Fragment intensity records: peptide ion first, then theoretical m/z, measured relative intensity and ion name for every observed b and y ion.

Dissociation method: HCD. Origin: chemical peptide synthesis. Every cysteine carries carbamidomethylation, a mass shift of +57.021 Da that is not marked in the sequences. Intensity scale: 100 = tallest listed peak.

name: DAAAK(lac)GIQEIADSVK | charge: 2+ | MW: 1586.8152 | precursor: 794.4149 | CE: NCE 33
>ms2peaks
147.113 (13) (y1)
187.071 (45) (b2)
246.181 (5) (y2)
258.108 (66) (b3)
329.146 (26) (b4)
333.213 (14) (y3)
448.240 (14) (y4)
519.277 (21) (y5)
529.262 (10) (b5)
586.283 (8) (b6)
630.346 (10) (y11 2+)
632.361 (12) (y6)
699.367 (3) (b7)
761.404 (15) (y7)
889.463 (24) (y8)
1002.547 (14) (y9)
1059.568 (100) (y10)
1259.684 (25) (y11)
1330.721 (13) (y12)
//

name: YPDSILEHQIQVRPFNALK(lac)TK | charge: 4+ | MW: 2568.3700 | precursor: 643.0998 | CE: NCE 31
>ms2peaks
147.113 (26) (y1)
248.160 (23) (y2)
261.123 (19) (b2)
281.184 (1) (y4 2+)
376.150 (5) (b3)
447.258 (3) (y7 2+)
448.277 (17) (y3)
463.182 (2) (b4)
478.230 (5) (b8 2+)
495.785 (1) (y8 2+)
527.279 (5) (b13 3+)
542.259 (10) (b9 2+)
559.630 (1) (b14 3+)
561.361 (3) (y4)
573.835 (6) (y9 2+)
576.266 (5) (b5)
584.669 (27) (y14 3+)
598.801 (1) (b10 2+)
623.369 (8) (y10 2+)
627.683 (6) (y15 3+)
632.398 (3) (y5)
646.667 (2) (b16 3+)
665.378 (12) (y16 3+)
687.399 (28) (y11 2+)
703.072 (14) (y17 3+)
712.364 (1) (b12 2+)
732.083 (47) (y18 3+)
743.941 (47) (y12 2+)
746.441 (3) (y6)
770.425 (79) (y19 3+)
790.415 (7) (b13 2+)
802.776 (100) (y20 3+)
807.970 (32) (y13 2+)
818.393 (7) (b7)
876.499 (35) (y14 2+)
893.509 (1) (y7)
912.476 (4) (b15 2+)
941.021 (32) (y15 2+)
955.452 (2) (b8)
969.497 (4) (b16 2+)
990.562 (11) (y8)
997.563 (28) (y16 2+)
1005.016 (1) (b17 2+)
1054.105 (4) (y17 2+)
1061.558 (1) (b18 2+)
1083.510 (1) (b9)
1097.621 (7) (y18 2+)
1146.663 (1) (y9)
1155.134 (5) (y19 2+)
1161.616 (1) (b19 2+)
1196.595 (1) (b10)
1324.653 (1) (b11)
1373.790 (1) (y11)
1486.874 (1) (y12)
//

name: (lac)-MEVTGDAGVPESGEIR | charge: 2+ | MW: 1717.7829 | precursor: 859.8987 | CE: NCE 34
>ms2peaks
175.119 (11) (y1)
288.203 (7) (y2)
474.267 (3) (y4)
561.299 (10) (y5)
787.394 (100) (y7)
886.463 (6) (y8)
943.484 (23) (y9)
1014.521 (18) (y10)
1129.548 (7) (y11)
1186.570 (20) (y12)
1287.618 (30) (y13)
1386.686 (2) (y14)
1515.729 (3) (y15)
//

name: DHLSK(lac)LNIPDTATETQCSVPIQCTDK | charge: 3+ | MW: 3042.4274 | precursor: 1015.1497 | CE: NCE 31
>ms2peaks
147.113 (5) (y1)
227.108 (1) (b4 2+)
253.093 (7) (b2)
262.140 (7) (y2)
327.166 (2) (b5 2+)
363.187 (11) (y3)
366.177 (7) (b3)
440.730 (1) (b7 2+)
453.209 (3) (b4)
497.272 (1) (b8 2+)
604.276 (1) (y10 2+)
653.325 (10) (b5)
653.836 (3) (b11 2+)
689.354 (4) (b12 2+)
739.878 (3) (b13 2+)
766.409 (22) (b6)
804.399 (1) (b14 2+)
854.923 (4) (b15 2+)
861.413 (1) (y7)
880.452 (32) (b7)
918.952 (2) (b16 2+)
919.917 (1) (y16 2+)
993.536 (100) (b8)
1090.589 (1) (b9)
1092.018 (1) (b19 2+)
1139.520 (1) (y20 2+)
1205.616 (2) (b10)
1207.545 (2) (y10)
1306.664 (4) (b11)
1335.603 (1) (y11)
1339.636 (2) (y23 2+)
1377.701 (8) (b12)
1464.708 (2) (y25 2+)
1478.749 (1) (b13)
1607.791 (4) (b14)
1708.839 (2) (b15)
//

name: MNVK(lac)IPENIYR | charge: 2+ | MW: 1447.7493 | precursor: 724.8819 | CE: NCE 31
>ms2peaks
175.119 (9) (y1)
246.091 (45) (b2)
338.182 (5) (y2)
345.159 (25) (b3)
396.206 (3) (y6 2+)
442.731 (3) (b7 2+)
545.275 (18) (b4)
552.806 (1) (y8 2+)
556.294 (3) (b9 2+)
565.309 (7) (y4)
658.359 (7) (b5)
659.362 (1) (y10 2+)
694.352 (1) (y5)
791.405 (100) (y6)
904.489 (43) (y7)
1104.605 (31) (y8)
1203.673 (11) (y9)
1317.716 (6) (y10)
//

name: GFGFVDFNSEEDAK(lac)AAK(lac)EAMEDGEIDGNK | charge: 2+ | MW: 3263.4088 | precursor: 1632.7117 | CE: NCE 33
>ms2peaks
318.177 (47) (y3)
433.204 (100) (y4)
732.352 (80) (y7)
1107.462 (49) (y10)
1178.499 (80) (y11)
//

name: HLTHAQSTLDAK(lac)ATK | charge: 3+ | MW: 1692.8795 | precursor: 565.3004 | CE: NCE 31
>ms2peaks
147.113 (71) (y1)
245.132 (73) (b4 2+)
248.160 (100) (y2)
251.150 (50) (b2)
260.160 (1) (y4 2+)
280.651 (38) (b5 2+)
295.679 (6) (y5 2+)
319.198 (30) (y3)
344.680 (88) (b6 2+)
352.198 (17) (b3)
388.196 (47) (b7 2+)
438.720 (9) (b8 2+)
489.257 (36) (b4)
495.262 (21) (b9 2+)
519.314 (10) (y4)
552.775 (29) (b10 2+)
560.294 (96) (b5)
588.294 (17) (b11 2+)
590.351 (36) (y5)
671.852 (3) (y12 2+)
688.352 (18) (b12 2+)
688.353 (18) (b6)
705.378 (58) (y6)
722.376 (3) (y13 2+)
775.385 (15) (b7)
818.462 (18) (y7)
919.509 (15) (y8)
1006.542 (18) (y9)
1104.543 (10) (b10)
1134.600 (2) (y10)
//

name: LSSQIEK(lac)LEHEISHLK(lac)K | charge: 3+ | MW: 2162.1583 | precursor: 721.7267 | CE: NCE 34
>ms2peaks
147.113 (36) (y1)
201.123 (67) (b2)
288.155 (4) (b3)
347.229 (81) (y2)
416.214 (18) (b4)
460.313 (28) (y3)
532.298 (14) (y8 2+)
597.372 (15) (y4)
653.362 (14) (y10 2+)
684.404 (35) (y5)
753.420 (39) (y11 2+)
797.488 (17) (y6)
817.941 (69) (y12 2+)
852.434 (9) (b14 2+)
874.483 (100) (y13 2+)
908.976 (13) (b15 2+)
926.531 (20) (y7)
938.512 (18) (y14 2+)
982.028 (48) (y15 2+)
1025.544 (45) (y16 2+)
1063.589 (36) (y8)
1192.632 (33) (y9)
1305.716 (24) (y10)
1366.685 (10) (b11)
1505.832 (8) (y11)
1634.875 (14) (y12)
//

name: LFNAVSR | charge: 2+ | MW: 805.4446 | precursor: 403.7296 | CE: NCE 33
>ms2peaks
175.119 (40) (y1)
261.160 (8) (b2)
262.151 (10) (y2)
361.219 (11) (y3)
375.203 (2) (b3)
432.257 (23) (y4)
546.299 (100) (y5)
693.368 (43) (y6)
//

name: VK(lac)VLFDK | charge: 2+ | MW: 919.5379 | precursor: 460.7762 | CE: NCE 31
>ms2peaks
147.113 (38) (y1)
262.140 (42) (y2)
300.192 (82) (b2)
311.184 (1) (y5 2+)
399.260 (28) (b3)
409.208 (50) (y3)
411.242 (9) (y6 2+)
512.344 (7) (b4)
522.292 (41) (y4)
621.361 (100) (y5)
659.413 (1) (b5)
774.440 (1) (b6)
821.477 (58) (y6)
//